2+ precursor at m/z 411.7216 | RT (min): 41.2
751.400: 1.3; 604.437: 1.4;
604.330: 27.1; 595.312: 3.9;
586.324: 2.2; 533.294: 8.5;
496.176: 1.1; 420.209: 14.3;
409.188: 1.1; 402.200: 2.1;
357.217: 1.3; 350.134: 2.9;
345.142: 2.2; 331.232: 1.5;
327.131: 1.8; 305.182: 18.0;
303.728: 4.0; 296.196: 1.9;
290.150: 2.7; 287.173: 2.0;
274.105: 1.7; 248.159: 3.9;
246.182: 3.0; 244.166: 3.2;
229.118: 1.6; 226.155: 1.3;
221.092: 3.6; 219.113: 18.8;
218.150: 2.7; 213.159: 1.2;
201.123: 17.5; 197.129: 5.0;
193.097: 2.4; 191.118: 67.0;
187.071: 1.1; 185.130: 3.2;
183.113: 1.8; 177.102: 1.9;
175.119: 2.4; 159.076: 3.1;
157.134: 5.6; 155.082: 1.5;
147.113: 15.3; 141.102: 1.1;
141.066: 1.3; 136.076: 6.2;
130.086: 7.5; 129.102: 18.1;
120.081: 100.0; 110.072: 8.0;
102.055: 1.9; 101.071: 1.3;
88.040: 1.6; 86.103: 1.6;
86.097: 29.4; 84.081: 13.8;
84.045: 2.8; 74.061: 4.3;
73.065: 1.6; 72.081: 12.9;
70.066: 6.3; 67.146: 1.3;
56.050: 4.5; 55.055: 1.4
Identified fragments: 147.113: y1 | 248.159: y2 | 305.182: y3 | 420.209: y4 | 533.294: y5 | 604.330: y6 | 751.400: y7 | 219.113: b2 | 290.150: b3 | 129.102: y1-H2O | 130.086: y1-NH3 | 287.173: y3-H2O | 402.200: y4-H2O | 586.324: y6-H2O | 191.118: a2 | 141.066: internal GT-H2O | 157.134: internal AI-CO | 159.076: internal GT | 185.130: internal AI | 201.123: internal ID-CO | 229.118: internal ID | 274.105: internal DGT | 74.061: Imm-T | 84.081: Imm-K-NH3 | 86.097: Imm-L/I | 88.040: Imm-D | 120.081: Imm-F
Call: AFAIDGTK
ID confidence: confident, 99%
Chemical formula: C37H59N9O12
Calculated mass: 821.4283 Da
Mass error: +0.4 ppm
Share of listed intensity explained: 79%
Cleavages seen: 7 of 7
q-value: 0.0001
Observed mass: 821.429 Da
Order not shown by the fragments: none

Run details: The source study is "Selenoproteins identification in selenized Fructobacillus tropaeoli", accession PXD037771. Sample origin: Fructobacillus tropaeoli. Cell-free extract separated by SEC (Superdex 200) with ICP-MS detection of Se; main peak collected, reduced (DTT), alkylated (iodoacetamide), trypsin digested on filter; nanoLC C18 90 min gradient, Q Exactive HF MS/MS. Sample details: strain: CRL 2034; material: cell-free extract; medium: MRSf; time: 24 h growth; extract: size-exclusion chromatography selenium peak fraction, trypsin digest. Digest: trypsin. The measurements used Q Exactive HF as the mass spectrometer and HCD for fragmentation.